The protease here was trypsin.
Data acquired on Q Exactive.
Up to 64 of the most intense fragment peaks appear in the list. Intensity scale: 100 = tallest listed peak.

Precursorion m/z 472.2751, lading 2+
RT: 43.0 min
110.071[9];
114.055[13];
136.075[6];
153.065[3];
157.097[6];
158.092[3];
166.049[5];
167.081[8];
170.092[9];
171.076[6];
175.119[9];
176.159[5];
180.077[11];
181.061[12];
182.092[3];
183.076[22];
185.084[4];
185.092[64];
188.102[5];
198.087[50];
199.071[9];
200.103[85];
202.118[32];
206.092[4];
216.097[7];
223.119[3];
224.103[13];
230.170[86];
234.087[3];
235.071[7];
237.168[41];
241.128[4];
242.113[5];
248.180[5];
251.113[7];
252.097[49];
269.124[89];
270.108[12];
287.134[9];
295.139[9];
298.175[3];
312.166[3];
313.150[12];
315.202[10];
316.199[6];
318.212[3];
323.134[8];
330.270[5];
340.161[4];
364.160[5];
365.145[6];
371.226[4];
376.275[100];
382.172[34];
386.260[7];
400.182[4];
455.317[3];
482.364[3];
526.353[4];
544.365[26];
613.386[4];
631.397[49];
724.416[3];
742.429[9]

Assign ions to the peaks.
376.275 -> y1 | 544.365 -> y3 | 631.397 -> y4 | 316.199 -> y4++ | 114.055 -> b1 | 185.092 -> b2 | 313.150 -> b3 | 400.182 -> b4 | 455.317 -> y2-H2O | 526.353 -> y3-H2O | 613.386 -> y4-H2O | 742.429 -> y5-NH3 | 371.226 -> y5-H2O++ | 167.081 -> b2-H2O | 295.139 -> b3-H2O | 382.172 -> b4-H2O | 157.097 -> a2 | 269.124 -> internal-AQS-H2O | 287.134 -> internal-AQS | 230.170 -> tag ion

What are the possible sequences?
1) [+42.0106]-AAQSAPK[+229.1629] (confidence 99%)

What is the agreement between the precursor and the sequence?
Calculated m/z: 472.2741; error: +2.0 ppm.

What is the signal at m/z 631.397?
m/z 631.397, ion y4, the last 4 residues (SAPK), charge 1+.

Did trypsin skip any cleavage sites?
Count: 0.